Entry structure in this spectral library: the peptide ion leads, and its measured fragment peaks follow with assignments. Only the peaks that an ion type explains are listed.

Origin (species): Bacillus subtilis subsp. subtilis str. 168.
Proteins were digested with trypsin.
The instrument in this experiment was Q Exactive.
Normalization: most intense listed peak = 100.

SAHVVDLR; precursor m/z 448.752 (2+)
	110.07 <26> [imm. H]
	131.08 <6> [a2]
	158.09 <2> [y1-NH3]
	159.08 <3> [b2]
	175.12 <6> [y1]
	209.14 <6> [int HV-CO]
	237.13 <9> [int HV]
	271.18 <2> [y2-NH3]
	278.13 <10> [b3-H2O]
	288.20 <100> [y2]
	296.14 <39> [b3]
	308.17 <1> [int AHV]
	367.21 <4> [a4]
	395.20 <14> [b4]
	403.23 <4> [y3]
	451.23 <15> [int HVVD]
	494.27 <3> [b5]
	502.30 <20> [y4]
	601.37 <30> [y5]
	609.30 <20> [b6]
	738.43 <6> [y6]
Chance of being right: 99%

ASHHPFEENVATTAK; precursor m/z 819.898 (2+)
	110.07 <74> [imm. H]
	129.10 <18> [y1-H2O]
	147.11 <19> [y1]
	218.15 <17> [y2]
	235.12 <9> [int HP]
	247.13 <13> [int HH-CO]
	275.13 <24> [int HH]
	278.12 <30> [b3-H2O]
	296.14 <100> [b3]
	319.20 <12> [y3]
	405.20 <94> [a4]
	415.18 <8> [b4-H2O]
	433.19 <78> [b4]
	491.28 <14> [y5]
	525.22 <21> [b9++]
	610.28 <17> [b11++]
	1206.61 <100> [y11]
	1325.64 <17> [y12-H2O]
	1638.80 <73> [parent]
Chance of being right: 99%

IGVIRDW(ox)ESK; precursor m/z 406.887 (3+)
	101.11 <2> [imm. K]
	102.06 <5> [imm. E]
	129.10 <100> [y1-H2O]
	130.09 <31> [y1-NH3]
	143.12 <4> [a2]
	147.11 <34> [y1]
	157.10 <7> [int GV]
	171.11 <11> [b2]
	216.13 <13> [y2-H2O]
	217.12 <2> [y2-NH3]
	234.14 <60> [y2]
	345.18 <10> [y3-H2O]
	363.19 <3> [y3]
	426.28 <3> [int GVIR]
	484.29 <2> [int VIRD]
	547.25 <2> [y4-H2O]
	565.26 <2> [y4]
	931.46 <6> [y7-H2O]
	949.47 <2> [y7]
	1105.56 <28> [y9]
Chance of being right: 90%

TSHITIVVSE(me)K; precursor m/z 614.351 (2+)
	110.07 <100> [imm. H]
	129.10 <45> [y1-H2O]
	130.09 <17> [y1-NH3]
	147.11 <36> [y1]
	215.14 <21> [int IT]
	223.16 <29> [int HI-CO]
	225.10 <18> [int SH]
	251.15 <19> [int HI]
	272.16 <14> [y2-H2O]
	290.17 <15> [y2]
	308.14 <31> [b3-H2O]
	314.21 <15> [int TIV]
	326.14 <75> [b3]
	377.20 <35> [y3]
	439.23 <8> [b4]
	476.27 <18> [y4]
	540.28 <7> [b5]
	575.34 <15> [y5]
	635.35 <7> [b6-H2O]
	688.42 <12> [y6]
	789.47 <81> [y7]
	902.55 <42> [y8]
	1039.61 <29> [y9]
Chance of being right: 90%

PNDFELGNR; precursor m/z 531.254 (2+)
	120.08 <15> [imm. F]
	158.09 <9> [y1-NH3]
	175.12 <100> [y1]
	184.11 <19> [a2]
	212.10 <40> [b2]
	289.16 <7> [y2]
	310.10 <8> [b3-NH3]
	327.13 <27> [b3]
	346.18 <23> [y3]
	459.27 <36> [y4]
	588.31 <27> [y5]
	735.38 <43> [y6]
	850.40 <37> [y7]
	964.45 <61> [y8]
Chance of being right: 99%